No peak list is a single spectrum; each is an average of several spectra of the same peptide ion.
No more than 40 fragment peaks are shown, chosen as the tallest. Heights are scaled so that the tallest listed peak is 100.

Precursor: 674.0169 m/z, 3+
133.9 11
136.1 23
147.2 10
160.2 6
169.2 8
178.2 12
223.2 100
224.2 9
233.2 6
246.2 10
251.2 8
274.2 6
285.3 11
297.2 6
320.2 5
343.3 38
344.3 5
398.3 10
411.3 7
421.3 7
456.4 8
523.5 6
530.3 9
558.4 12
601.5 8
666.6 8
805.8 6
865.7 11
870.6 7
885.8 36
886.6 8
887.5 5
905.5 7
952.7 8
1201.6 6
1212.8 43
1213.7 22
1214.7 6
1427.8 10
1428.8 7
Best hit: SYC[Carbamidomethyl]LFHPYSPAQLLPVK
Certainty: 99%
Lower-ranked matches: -
Mods: carbamidomethylation on C3; Molecular formula: C96H142N22O24S; Calculated monoisotopic mass: 2019.0288 Da; Matched intensity: 70%; Stretches of unproven order: S1-Y2, L4-H6, P10-Q12
Peak annotations:
136.1 immonium Y
147.2 y1
223.2 a2
233.2 b2-18
246.2 y2
251.2 b2
285.3 y5(2+)
343.3 y3
411.3 b3
456.4 y4
558.4 y10(2+)
666.6 y12-18(2+)
805.8 y14(2+)
865.7 y8
885.8 y15(2+)
905.5 b7
952.7 y9
1212.8 y11
1213.7 y11 13C

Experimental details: The sample was prepared from Zea mays. Fragmented using HCD. Fragments were measured at unit resolution, so match them within 0.5 m/z.